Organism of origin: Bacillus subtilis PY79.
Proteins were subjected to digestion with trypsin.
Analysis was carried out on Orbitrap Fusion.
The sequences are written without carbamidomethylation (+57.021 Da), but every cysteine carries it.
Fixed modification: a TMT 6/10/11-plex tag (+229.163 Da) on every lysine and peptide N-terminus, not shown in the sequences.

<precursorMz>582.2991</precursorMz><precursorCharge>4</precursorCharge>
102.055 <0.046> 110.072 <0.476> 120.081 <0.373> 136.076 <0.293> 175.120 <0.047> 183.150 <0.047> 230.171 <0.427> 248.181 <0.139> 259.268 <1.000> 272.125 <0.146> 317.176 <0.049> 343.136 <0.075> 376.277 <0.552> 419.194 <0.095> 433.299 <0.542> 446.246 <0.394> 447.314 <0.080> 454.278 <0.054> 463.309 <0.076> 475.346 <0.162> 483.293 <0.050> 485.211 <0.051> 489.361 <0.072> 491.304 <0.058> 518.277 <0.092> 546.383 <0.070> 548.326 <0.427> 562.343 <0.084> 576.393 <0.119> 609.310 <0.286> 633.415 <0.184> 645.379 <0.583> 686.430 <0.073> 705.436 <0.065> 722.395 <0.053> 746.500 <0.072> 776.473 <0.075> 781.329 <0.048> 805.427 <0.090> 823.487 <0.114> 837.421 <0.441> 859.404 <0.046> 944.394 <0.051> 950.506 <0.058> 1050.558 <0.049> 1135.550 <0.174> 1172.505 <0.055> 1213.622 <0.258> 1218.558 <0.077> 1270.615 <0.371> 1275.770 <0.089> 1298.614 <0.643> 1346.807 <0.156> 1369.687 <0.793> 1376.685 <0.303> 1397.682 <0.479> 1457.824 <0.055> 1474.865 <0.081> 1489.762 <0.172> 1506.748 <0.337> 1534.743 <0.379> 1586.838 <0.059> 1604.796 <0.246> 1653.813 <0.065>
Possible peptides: no reliable match
Precursor neutral mass: 2325.167 Da